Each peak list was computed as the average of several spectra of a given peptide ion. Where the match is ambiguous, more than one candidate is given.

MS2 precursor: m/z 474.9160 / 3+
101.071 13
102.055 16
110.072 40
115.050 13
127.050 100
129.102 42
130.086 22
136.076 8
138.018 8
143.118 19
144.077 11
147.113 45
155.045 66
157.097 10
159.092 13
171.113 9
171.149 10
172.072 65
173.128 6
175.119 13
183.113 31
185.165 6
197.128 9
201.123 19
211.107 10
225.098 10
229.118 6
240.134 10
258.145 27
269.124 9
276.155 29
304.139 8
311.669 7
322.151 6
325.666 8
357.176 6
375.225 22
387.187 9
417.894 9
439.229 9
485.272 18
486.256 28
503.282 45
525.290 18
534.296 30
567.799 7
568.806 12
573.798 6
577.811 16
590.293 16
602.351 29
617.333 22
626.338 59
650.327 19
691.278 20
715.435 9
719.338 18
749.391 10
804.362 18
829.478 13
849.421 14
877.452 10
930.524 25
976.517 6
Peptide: GNPSHTNLVQVEK (near certain, 99%)
Elemental formula: C60H99N19O21
Cleavages seen: 11 of 12
Protein match: Dimethyl sulfoxide reductase DmsA (dmsA, P18775)
Protein's organism: Escherichia coli
Residues whose order the peaks leave open: G1-N2
Annotated peaks:
155.045 b2-NH3
172.072 b2
626.338 y11 2+
503.282 y4
147.113 y1
129.102 y1-H2O
110.072 H immonium
534.296 y9 2+
276.155 y2
602.351 y5
486.256 y4-NH3
258.145 y2-H2O
930.524 y8
130.086 y1-NH3
617.333 y11-H2O 2+
375.225 y3
691.278 b7-NH3
201.123 internal-VE-CO
650.327 internal-PSHTNL
804.362 b8-NH3
485.272 y4-H2O
525.290 y9-H2O 2+
577.811 y10 2+
102.055 E immonium
829.478 y7
101.071 Q immonium
568.806 y10-H2O 2+
144.077 a2
225.098 internal-SH
211.107 internal-VE-H2O
715.435 y6
417.894 y11 3+
269.124 b3
304.139 internal-PSH-H2O
322.151 internal-PSH
229.118 internal-VE
357.176 internal-QVE

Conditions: Sample species: Escherichia coli. Fragmentation mode: HCD.